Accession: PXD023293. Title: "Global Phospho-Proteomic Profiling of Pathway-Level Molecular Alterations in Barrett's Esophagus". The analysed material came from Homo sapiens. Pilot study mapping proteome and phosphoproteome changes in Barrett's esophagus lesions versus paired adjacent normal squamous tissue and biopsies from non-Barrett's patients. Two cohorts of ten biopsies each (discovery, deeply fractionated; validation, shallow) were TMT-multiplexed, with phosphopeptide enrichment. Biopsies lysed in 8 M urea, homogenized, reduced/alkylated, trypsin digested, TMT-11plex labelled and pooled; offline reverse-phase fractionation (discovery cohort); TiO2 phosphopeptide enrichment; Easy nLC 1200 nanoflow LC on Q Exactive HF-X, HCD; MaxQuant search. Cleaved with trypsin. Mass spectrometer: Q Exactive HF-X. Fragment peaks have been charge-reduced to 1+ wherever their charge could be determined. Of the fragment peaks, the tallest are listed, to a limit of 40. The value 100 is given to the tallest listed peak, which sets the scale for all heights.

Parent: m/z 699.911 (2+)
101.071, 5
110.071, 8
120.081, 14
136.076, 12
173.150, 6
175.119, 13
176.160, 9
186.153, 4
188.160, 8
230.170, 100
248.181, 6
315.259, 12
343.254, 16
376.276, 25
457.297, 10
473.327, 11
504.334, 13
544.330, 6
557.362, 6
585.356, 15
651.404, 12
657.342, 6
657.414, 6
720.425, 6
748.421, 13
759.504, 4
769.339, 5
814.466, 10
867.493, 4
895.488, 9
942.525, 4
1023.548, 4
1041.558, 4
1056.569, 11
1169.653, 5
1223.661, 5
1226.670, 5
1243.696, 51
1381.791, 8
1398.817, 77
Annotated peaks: 376.276 = y1; 504.334 = y2; 651.404 = y3; 814.466 = y4; 942.525 = y5; 1056.569 = y6; 343.254 = b1; 457.297 = b2; 585.356 = b3; 748.421 = b4; 895.488 = b5; 1023.548 = b6; 315.259 = a1; 557.362 = a3; 720.425 = a4; 867.493 = a5; 1398.817 = prec; 101.071 = Q immonium; 120.081 = F immonium; 136.076 = Y immonium; 230.170 = intact tag
Candidate sequences: {"(tmt)-LNQYFQK(tmt)": "confident"}
Modifications: a TMT 6/10/11-plex tag on the N-terminus and a TMT 6/10/11-plex tag on K7; Molecular formula: C60[13C]8H105N13[15N]2O16; Monoisotopic mass: 1397.8073 Da; Explained intensity: 69%; From protein: ATP-dependent RNA helicase A (DHX9, Q08211); Order not fixed by the main ion series: none